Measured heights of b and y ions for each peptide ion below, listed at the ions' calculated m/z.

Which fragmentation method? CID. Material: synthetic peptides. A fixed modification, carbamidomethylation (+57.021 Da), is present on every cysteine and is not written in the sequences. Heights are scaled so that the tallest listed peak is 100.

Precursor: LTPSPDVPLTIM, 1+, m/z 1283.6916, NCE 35
496.28/4.0 [b5],574.33/35.0 [y5],673.40/5.0 [y6],710.37/19.0 [b7]
807.42/3.0 [b8],885.48/19.0 [y8],920.51/17.0 [b9],972.51/1.0 [y9]
1021.56/17.0 [b10],1069.56/100.0 [y10],1134.64/60.0 [b11],1170.61/2.0 [y11]

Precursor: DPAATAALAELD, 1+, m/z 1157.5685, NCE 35
447.21/10.0 [y4],456.21/1.0 [b5],527.25/11.0 [b6],560.29/11.0 [y5]
598.28/43.0 [b7],631.33/7.0 [y6],711.37/100.0 [b8],911.45/10.0 [b10]
1024.53/30.0 [b11],1042.54/4.0 [y11]

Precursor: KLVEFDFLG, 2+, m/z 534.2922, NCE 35
189.12/4.0 [y2],242.19/1.0 [b2],336.19/3.0 [y3],341.25/6.0 [b3]
440.23/5.0 [b7 2+],451.22/6.0 [y4],470.30/5.0 [b4],496.78/100.0 [b8 2+]
598.29/3.0 [y5],617.37/10.0 [b5],727.33/5.0 [y6],732.39/4.0 [b6]
826.40/1.0 [y7],879.46/38.0 [b7]

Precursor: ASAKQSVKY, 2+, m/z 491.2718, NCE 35
159.08/3.1 [b2],182.08/10.3 [y1],310.18/29.9 [y2],358.21/4.1 [b4]
376.72/4.1 [y6 2+],400.73/18.6 [b8 2+],412.24/19.6 [y7 2+],455.75/14.4 [y8 2+]
486.27/3.1 [b5],496.28/3.1 [y4],573.30/6.2 [b6],624.34/10.3 [y5]
672.37/100.0 [b7],752.43/6.2 [y6],800.46/14.4 [b8],823.47/7.2 [y7]

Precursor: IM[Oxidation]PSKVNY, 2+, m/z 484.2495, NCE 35
182.08/4.0 [y1],261.13/32.0 [b2],262.15/4.0 [y4 2+],354.19/1.0 [y6 2+]
393.71/3.0 [b7 2+],427.71/7.0 [y7 2+],672.37/1.0 [b6],707.37/100.0 [y6]
786.42/2.0 [b7]

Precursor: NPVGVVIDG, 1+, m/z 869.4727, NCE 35
311.17/2.0 [b3],368.19/2.0 [b4],467.26/16.0 [b5],559.31/3.0 [y6]
566.33/45.0 [b6],658.38/5.0 [y7],679.41/41.0 [b7],755.43/10.0 [y8]
794.44/100.0 [b8]

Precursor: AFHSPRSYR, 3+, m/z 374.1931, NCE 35
219.11/4.0 [b2],338.18/5.0 [y2],339.69/5.0 [y5 2+],348.68/1.0 [b6 2+]
356.17/6.0 [b3],383.20/19.0 [y6 2+],443.20/12.0 [b4],451.73/100.0 [y7 2+]
525.27/5.0 [y8 2+]

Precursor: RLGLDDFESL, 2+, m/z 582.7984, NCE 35
219.13/24.0 [y2],348.18/3.0 [y3],440.30/4.0 [b4],473.74/10.0 [b8 2+]
495.24/5.0 [y4],517.25/100.0 [b9 2+],555.32/5.0 [b5],610.27/1.0 [y5]
670.35/4.0 [b6],725.30/3.0 [y6],817.42/10.0 [b7],895.40/2.0 [y8]
946.46/55.0 [b8],1033.49/16.0 [b9]

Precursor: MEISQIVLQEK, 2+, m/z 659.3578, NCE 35
261.09/46.0 [b2],276.16/11.5 [y2],374.17/25.3 [b3],404.21/34.5 [y3]
429.26/2.3 [y7 2+],461.21/9.2 [b4],472.77/4.6 [y8 2+],517.30/75.9 [y4]
529.32/21.8 [y9 2+],589.27/20.7 [b5],593.84/6.9 [y10 2+],616.37/70.1 [y5]
702.35/25.3 [b6],729.45/51.7 [y6],801.42/43.7 [b7],857.51/28.7 [y7]
914.50/39.1 [b8],944.54/100.0 [y8],1042.56/19.5 [b9],1057.63/77.0 [y9]
1171.60/17.2 [b10],1186.67/5.7 [y10]

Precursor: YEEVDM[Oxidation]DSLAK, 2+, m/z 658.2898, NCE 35
218.15/3.0 [y2],293.11/43.0 [b2],331.23/3.0 [y3],398.18/2.0 [y7 2+]
418.27/6.0 [y4],422.16/30.0 [b3],512.24/5.0 [y9 2+],521.22/21.0 [b4]
533.29/8.0 [y5],576.76/2.0 [y10 2+],636.25/9.0 [b5],680.33/16.0 [y6]
783.29/2.0 [b6],795.36/72.0 [y7],894.42/48.0 [y8],898.31/5.0 [b7]
985.35/2.0 [b8],1023.47/100.0 [y9],1098.43/5.0 [b9],1152.51/5.0 [y10]
1169.47/8.0 [b10]

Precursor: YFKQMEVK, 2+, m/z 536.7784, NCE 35
246.18/39.0 [y2],284.15/8.0 [b4 2+],311.14/13.0 [b2],375.22/3.0 [y3]
381.71/28.0 [y6 2+],439.23/4.0 [b3],455.25/23.0 [y7 2+],463.73/2.0 [b7 2+]
506.26/17.0 [y4],567.29/8.0 [b4],634.32/43.0 [y5],698.33/4.0 [b5]
762.42/100.0 [y6],827.38/52.0 [b6],909.49/13.0 [y7],926.44/19.0 [b7]